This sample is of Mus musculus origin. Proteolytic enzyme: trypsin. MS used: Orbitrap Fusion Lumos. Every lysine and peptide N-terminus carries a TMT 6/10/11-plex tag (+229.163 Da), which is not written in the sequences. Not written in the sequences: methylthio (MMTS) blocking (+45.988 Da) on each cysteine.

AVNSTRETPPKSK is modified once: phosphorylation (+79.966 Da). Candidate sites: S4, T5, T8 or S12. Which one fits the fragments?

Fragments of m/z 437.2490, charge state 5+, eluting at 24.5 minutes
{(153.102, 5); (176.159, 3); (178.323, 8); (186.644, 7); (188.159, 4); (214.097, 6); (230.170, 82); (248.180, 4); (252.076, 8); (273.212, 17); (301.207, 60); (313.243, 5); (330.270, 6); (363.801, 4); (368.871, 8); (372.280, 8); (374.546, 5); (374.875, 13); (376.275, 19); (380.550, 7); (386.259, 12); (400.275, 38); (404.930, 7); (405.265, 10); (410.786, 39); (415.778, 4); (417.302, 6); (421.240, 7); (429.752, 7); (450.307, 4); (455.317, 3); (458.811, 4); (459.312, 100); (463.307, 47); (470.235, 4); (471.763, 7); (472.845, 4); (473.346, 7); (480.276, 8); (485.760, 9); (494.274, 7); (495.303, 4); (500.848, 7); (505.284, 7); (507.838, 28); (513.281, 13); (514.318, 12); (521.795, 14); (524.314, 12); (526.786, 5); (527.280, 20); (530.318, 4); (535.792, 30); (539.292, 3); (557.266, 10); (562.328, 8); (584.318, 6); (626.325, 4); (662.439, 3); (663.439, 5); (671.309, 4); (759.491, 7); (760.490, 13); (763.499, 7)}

The assignment to T8 agrees with b6++ at 429.752 and b7++ at 494.274, while the assignment to T5 does not. Supporting ion data: b6++ at 429.752 and b7++ at 494.274. Fit: T8, not S4. The assignment to T8 agrees with y3++ at 410.786, y4++ at 459.312 and y2 at 463.307, while the assignment to S12 does not. With the modification at T8, the peptide reads AVNSTRET[+79.9663]PPKSK.

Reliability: 95%
Identified fragments:
  230.17 cleaved tag
  273.21 a1
  301.21 b1
  372.28 a2
  376.28 y1
  400.28 b2
  410.79 y3++
  421.24 b6-NH3++
  429.75 b6++
  450.31 y4-H2O++
  455.32 int. PK
  459.31 y4++
  463.31 y2
  485.76 b7-NH3++
  494.27 b7++
  507.84 y5++
  514.32 b3
  535.79 b8-H3PO4++
  584.32 b4-NH3